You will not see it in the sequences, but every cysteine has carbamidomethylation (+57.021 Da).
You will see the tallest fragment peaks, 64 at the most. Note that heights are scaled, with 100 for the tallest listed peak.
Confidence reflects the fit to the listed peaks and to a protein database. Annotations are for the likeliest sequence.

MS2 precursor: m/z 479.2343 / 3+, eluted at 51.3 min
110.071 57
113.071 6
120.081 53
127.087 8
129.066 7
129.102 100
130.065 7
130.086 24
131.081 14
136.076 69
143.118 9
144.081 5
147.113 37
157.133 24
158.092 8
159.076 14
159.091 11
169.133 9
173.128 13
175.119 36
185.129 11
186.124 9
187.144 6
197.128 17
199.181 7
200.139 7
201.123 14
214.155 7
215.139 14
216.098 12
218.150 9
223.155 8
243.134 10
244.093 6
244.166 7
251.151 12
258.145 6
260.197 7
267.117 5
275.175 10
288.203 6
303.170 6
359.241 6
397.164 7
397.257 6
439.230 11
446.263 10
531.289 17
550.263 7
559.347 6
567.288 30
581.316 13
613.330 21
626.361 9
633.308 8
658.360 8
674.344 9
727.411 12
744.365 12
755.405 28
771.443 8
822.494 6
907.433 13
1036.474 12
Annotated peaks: 147.113 y1; 260.197 y2; 397.257 y3; 613.330 y5; 744.365 y6; 907.433 y7; 1036.474 y8; 159.076 b2; 129.102 y1-H2O; 130.086 y1-NH3; 131.081 a2; 110.071 immonium H; 136.076 immonium Y
Sequence: ASQIEYMSEHLK
Match confidence: secure
Alternatives: none close
Calculated mass: 1434.6813 Da
Mass error: -0.2 ppm

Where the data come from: The sample was digested using trypsin. The mass spectrometer used was Orbitrap Exploris 480, with HCD as the fragmentation method.